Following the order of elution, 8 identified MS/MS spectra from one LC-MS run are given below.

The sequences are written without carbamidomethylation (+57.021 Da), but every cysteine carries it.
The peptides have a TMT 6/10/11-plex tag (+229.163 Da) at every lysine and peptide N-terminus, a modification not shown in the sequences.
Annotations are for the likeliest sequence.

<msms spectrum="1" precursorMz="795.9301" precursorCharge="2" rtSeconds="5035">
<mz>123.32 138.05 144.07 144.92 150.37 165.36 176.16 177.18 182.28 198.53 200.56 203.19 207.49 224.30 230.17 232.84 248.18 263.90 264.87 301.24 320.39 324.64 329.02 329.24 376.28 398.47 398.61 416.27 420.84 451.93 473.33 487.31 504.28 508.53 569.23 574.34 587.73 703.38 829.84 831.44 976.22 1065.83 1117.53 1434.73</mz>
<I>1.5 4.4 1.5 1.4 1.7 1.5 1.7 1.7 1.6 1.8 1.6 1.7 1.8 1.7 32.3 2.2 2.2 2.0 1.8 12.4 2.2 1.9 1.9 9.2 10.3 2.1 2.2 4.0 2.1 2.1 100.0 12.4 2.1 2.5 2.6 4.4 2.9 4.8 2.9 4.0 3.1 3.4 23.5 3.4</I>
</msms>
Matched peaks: y1 +K (376.28), y2 +P (473.33), b1 +V (329.24), b2 +S (416.27), b3 +A (487.31), b4 +S (574.34), b5 +E (703.38), b6 +Q (831.44), b10 (1117.53), a1 (301.24), intact tag (230.17)
Candidate sequences:
- VSASEQGGGDPK selected as M+1 99%

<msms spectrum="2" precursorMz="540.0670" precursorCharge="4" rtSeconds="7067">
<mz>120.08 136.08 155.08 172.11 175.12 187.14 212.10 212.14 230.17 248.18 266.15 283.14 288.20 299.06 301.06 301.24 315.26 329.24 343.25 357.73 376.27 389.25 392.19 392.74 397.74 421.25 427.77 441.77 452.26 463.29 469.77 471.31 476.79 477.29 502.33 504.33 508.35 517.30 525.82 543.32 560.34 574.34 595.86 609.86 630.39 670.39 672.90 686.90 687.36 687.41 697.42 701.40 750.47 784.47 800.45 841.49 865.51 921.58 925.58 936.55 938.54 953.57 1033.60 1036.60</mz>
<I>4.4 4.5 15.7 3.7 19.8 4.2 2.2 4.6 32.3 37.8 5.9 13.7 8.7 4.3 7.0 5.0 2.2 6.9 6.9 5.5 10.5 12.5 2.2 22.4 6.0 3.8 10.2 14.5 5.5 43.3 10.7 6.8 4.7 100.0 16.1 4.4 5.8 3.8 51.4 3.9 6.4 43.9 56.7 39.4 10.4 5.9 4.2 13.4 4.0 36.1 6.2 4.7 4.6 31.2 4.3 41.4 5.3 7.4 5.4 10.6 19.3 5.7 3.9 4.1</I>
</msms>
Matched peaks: y1 +R (175.12), y2 +L (288.20), y3 +T (389.25), y4 +L (502.33), y5 +Q (630.39), y6 +G (687.41), y7 +P (784.47), y7^2+ (392.74), y8 +G (841.49), y8^2+ (421.25), y9 +P (938.54), y9^2+ (469.77), b1 +L (343.25), b2 +Q (471.31), b4^2+ +SR (357.73), b6^2+ +PA (441.77), b7 +A (953.57), b7^2+ (477.29), b8^2+ +P (525.82), b9^2+ +P (574.34), b10^2+ +A (609.86), b12^2+ +PG (686.90), y6-NH3 (670.39), b4-NH3 (697.42), b5-NH3^2+ (397.74), b6-NH3 (865.51), b7-NH3 (936.55), b8-NH3 (1033.60), b8-NH3^2+ (517.30), a1 (315.26), a7 (925.58), internal PG (155.08), internal GPG (212.10), internal APP (266.15), internal PGQ (283.14), intact tag (230.17)
Candidate sequences:
- LQSRPAAPPAPGPGQLTLR selected as M+1 99%

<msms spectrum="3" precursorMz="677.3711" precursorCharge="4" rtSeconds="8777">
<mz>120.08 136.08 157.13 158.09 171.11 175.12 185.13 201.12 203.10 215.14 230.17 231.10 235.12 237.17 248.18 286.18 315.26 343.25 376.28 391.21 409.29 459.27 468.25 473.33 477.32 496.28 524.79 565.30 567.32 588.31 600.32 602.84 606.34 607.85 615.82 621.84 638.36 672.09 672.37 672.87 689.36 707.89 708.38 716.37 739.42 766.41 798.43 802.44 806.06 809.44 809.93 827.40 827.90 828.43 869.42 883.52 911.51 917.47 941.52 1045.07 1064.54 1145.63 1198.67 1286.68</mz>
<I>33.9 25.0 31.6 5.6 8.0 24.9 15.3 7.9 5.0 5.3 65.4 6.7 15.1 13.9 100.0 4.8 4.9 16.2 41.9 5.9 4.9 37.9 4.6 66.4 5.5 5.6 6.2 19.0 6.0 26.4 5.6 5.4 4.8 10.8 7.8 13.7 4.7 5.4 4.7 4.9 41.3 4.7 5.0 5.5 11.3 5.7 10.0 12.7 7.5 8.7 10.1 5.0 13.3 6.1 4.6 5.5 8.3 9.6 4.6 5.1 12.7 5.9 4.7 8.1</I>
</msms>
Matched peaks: y1 +R (175.12), y4 +GNL (459.27), y5 +E (588.31), y6 +T (689.36), y7 +I (802.44), y8 +D (917.47), y9 +F (1064.54), b12^2+ (707.89), y1-NH3 (158.09), b10-H2O^2+ (606.34), prec-H2O^4+ (672.37), imm(F) (120.08), intact tag (230.17), b12^2+ iso1 (708.38)
Candidate sequences:
- AITPPHPASQANIIFDITEGNLR selected as M+2 85%

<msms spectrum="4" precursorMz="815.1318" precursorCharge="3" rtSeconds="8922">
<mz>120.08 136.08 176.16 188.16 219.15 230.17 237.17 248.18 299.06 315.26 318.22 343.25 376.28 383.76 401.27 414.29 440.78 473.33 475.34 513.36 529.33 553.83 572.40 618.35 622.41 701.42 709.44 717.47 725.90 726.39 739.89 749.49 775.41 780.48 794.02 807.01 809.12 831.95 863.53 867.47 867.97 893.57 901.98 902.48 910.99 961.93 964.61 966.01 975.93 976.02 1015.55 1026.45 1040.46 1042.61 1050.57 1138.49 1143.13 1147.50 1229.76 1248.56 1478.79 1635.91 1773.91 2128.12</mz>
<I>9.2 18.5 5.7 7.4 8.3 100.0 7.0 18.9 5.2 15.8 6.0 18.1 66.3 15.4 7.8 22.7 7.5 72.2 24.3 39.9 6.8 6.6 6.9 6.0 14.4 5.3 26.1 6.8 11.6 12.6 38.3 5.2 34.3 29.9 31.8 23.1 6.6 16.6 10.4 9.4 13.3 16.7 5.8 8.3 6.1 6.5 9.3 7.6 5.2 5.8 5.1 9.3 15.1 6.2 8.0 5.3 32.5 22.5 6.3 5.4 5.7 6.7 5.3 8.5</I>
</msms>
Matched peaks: y1 +K (376.28), y2 +V (475.34), y3 +F (622.41), y4 +S (709.44), y5 +A (780.48), y6 +I (893.57), y7 +A (964.61), y17^2+ (1050.57), b1 +I (343.25), b2 +A (414.29), b3 +V (513.36), b5^2+ +PR (383.76), b6^2+ +N (440.78), b8^2+ +PE (553.83), b9^2+ +E (618.35), b11 +NE (1478.79), b11^2+ (739.89), b12^2+ +A (775.41), b13^2+ +I (831.95), b14^2+ +A (867.47), b15^2+ +S (910.99), b5-NH3 (749.49), b6-NH3 (863.53), b15-H2O^2+ (901.98), b15-NH3^2+ (902.48), b16-NH3^2+ (976.02), a1 (315.26), prec-NH3^3+ (809.12), imm(F) (120.08), intact tag (230.17), b14^2+ iso1 (867.97)
Candidate sequences:
- IAVPRNPEENEAIASFVK selected as M+1 99%

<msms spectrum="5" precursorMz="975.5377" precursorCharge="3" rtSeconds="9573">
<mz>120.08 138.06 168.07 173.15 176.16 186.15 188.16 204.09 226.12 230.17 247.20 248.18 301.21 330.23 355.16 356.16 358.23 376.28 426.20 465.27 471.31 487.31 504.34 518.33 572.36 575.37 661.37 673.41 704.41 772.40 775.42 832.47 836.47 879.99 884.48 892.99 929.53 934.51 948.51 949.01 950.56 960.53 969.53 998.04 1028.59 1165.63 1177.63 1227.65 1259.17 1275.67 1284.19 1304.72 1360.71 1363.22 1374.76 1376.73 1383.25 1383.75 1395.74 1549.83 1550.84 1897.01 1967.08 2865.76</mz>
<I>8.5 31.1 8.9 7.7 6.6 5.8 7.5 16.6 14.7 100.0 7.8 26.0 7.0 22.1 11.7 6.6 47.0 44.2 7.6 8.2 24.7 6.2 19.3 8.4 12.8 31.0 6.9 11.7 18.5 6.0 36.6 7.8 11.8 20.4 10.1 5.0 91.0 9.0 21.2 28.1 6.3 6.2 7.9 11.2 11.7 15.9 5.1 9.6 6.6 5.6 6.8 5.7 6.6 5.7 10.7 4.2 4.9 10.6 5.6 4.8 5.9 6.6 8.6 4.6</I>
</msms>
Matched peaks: y1 +K (376.28), y2 +Q (504.34), y3 +A (575.37), y4 +E (704.41), y5 +Q (832.47), y6 +P (929.53), y6^2+ (465.27), y7 +V (1028.59), y10 +AFQ (1374.76), y13^2+ +RID (879.99), b1 +Q (358.23), b2 +L (471.31), b3 +T (572.36), b4 +T (673.41), b5 +Y (836.47), b8 +LTD (1165.63), b9^2+ +R (661.37), b11 +ID (1549.83), b11^2+ (775.42), b13^2+ +AF (884.48), b14^2+ +Q (948.51), b15^2+ +V (998.04), y2-NH3 (487.31), b9-NH3 (1304.72), a1 (330.23), prec-NH3^3+ (969.53), internal PQ (226.12), internal PQE (355.16), internal PQEA (426.20), imm(F) (120.08), intact tag (230.17), b14^2+ iso1 (949.01), b11 iso1 (1550.84)
Candidate sequences:
- QLTTYLTDRIDAFQVPQEAQK selected as M+1 99%

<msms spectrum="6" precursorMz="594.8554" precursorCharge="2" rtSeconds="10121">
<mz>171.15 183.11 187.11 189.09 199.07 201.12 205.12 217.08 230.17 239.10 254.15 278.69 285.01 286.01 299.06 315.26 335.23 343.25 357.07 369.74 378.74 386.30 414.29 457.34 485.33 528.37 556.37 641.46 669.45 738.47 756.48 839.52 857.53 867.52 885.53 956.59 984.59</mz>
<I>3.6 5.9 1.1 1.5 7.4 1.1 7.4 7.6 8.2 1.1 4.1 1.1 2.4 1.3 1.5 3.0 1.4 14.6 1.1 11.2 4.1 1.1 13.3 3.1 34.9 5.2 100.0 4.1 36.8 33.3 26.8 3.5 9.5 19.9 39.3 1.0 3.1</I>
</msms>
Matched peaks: y2 +VS (205.12), b1 +L (343.25), b2 +A (414.29), b3 +A (485.33), b4 +A (556.37), b5 +I (669.45), b6 +S (756.48), b7 +E (885.53), b8 +V (984.59), y2-H2O (187.11), b6-H2O (738.47), b7-H2O (867.52), a1 (315.26), a2 (386.30), a3 (457.34), a4 (528.37), a5 (641.46), a7 (857.53), internal IS-H2O (183.11), internal SE-CO (189.09), internal SE-H2O (199.07), internal IS (201.12), internal SE (217.08), intact tag (230.17)
Candidate sequences:
- LAAAISEVVS 99%

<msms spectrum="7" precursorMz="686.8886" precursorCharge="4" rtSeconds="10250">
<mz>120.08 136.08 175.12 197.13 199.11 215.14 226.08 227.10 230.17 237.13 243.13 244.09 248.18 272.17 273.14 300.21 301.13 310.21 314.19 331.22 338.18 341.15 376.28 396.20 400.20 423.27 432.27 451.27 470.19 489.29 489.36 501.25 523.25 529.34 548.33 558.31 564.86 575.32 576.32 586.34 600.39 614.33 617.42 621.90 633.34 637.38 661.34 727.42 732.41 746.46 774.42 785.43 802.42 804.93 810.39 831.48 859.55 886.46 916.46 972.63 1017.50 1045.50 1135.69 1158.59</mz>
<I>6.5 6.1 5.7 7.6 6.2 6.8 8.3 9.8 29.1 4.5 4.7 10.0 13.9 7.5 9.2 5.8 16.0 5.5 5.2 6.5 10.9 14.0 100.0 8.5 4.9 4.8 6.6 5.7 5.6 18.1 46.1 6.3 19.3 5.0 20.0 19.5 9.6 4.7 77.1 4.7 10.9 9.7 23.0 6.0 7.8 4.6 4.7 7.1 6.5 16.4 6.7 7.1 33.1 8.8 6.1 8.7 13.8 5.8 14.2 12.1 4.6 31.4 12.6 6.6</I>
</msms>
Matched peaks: y1 +K (376.28), y2 +I (489.36), y3 +Q (617.42), y4 +E (746.46), y5 +L (859.55), y6 +L (972.63), y7 +Y (1135.69), b1 +T (331.22), b2 +T (432.27), b3 +G (489.29), b4 +S (576.32), b6 +PE (802.42), b7 +N (916.46), b8 +E (1045.50), b9 +I (1158.59), b13^2+ (804.93), b14^2+ +Y (886.46), y3-NH3 (600.39), b4-H2O (558.31), a4 (548.33), a6 (774.42), a8 (1017.50), internal LT-H2O (197.13), internal PE-CO (199.11), internal LT (215.14), internal EN-H2O (226.08), internal PE (227.10), internal VH (237.13), internal EI (243.13), internal EN (244.09), internal HY-CO (273.14), internal HY (301.13), internal TVH (338.18), internal PEN (341.15), internal VHY (400.20), internal LTVH (451.27), internal PENE (470.19), internal TVHY (501.25), imm(Y) (136.08), intact tag (230.17)
Candidate sequences:
- TTGSPENEILTVHYLLEQIK selected as M+1 99%

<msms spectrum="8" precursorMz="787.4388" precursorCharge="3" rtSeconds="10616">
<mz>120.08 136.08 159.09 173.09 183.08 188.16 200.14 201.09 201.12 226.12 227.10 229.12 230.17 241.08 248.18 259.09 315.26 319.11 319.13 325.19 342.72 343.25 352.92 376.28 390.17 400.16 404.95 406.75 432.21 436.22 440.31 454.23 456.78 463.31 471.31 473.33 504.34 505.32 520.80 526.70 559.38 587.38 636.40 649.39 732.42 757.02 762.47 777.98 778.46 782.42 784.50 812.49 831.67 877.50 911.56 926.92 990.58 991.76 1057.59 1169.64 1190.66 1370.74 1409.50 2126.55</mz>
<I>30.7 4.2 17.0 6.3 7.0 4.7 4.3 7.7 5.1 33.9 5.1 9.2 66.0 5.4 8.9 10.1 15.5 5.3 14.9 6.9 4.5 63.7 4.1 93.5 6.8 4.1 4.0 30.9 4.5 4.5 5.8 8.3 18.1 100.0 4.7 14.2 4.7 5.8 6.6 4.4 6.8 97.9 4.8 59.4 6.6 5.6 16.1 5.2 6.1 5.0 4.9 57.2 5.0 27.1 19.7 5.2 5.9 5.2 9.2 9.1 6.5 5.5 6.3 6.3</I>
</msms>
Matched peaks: y1 +K (376.28), y2 +S (463.31), y3 +W (649.39), y4 +L (762.47), y5 +D (877.50), y6 +L (990.58), y8 +AE (1190.66), b1 +I (343.25), b2 +P (440.31), b3 +F (587.38), b5 +PQ (812.49), b6 +V (911.56), b8 +EE (1169.64), a1 (315.26), a3 (559.38), a5 (784.50), internal EA-CO (173.09), internal EA-H2O (183.08), internal EA (201.09), internal VE-CO (201.12), internal PQ (226.12), internal VE (229.12), internal EE-H2O (241.08), internal EE (259.09), internal PQV (325.19), internal PQVE (454.23), imm(F) (120.08), imm(W) (159.09), intact tag (230.17)
Candidate sequences:
- IPFPQVEEAELDLWSK selected as M+1 99%

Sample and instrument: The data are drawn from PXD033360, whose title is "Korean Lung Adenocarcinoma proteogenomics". Source species: Homo sapiens. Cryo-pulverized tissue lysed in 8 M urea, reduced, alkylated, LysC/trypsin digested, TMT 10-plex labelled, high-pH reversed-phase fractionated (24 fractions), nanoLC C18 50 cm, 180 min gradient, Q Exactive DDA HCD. Enzyme: trypsin. Tandem mass spectra were obtained on Q Exactive by means of HCD fragmentation.